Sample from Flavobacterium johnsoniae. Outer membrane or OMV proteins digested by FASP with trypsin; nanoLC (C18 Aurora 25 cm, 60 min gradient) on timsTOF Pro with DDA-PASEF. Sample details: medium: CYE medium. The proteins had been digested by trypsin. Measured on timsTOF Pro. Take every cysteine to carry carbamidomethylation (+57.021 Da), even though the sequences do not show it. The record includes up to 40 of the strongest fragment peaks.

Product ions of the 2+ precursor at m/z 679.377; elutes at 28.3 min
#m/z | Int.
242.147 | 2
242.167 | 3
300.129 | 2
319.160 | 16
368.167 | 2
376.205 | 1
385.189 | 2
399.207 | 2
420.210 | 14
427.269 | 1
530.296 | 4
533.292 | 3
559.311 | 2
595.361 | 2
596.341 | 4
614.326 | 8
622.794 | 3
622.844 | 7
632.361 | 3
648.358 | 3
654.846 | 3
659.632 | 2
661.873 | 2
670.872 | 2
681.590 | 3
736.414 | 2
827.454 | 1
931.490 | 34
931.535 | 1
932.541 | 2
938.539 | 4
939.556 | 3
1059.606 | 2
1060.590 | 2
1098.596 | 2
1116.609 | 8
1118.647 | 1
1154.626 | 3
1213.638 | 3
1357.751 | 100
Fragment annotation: 1357.751 -> prec, 931.490 -> y(9), 319.160 -> y(3), 420.210 -> y(4), 614.326 -> y(12)-NH3²⁺, 1116.609 -> y(11), 622.844 -> y(12)²⁺, 530.296 -> y(10)²⁺, 938.539 -> b(9), 632.361 -> y(6), 1154.626 -> b(11), 533.292 -> y(5), 399.207 -> internal-PAMV, 595.361 -> b(6), 1098.596 -> y(11)-H2O, 242.147 -> b(2), 1059.606 -> y(10), 670.872 -> prec-NH3²⁺, 427.269 -> b(4)
Possible identities: {"LQGKPAMVITDGK": 0.99}
Calculated mass: 1356.7435 Da
Explained intensity: 83%
From protein: TonB-linked outer membrane protein, SusC/RagA family (SAMN05444388_103166, A0A1M5KPX7)
Position in protein: 501-513
Taxon: Flavobacterium johnsoniae
Neutral mass: 1356.739 Da
Cleavage: one end was not made by the enzyme
Order taken from the database: P5-A6, G12-K13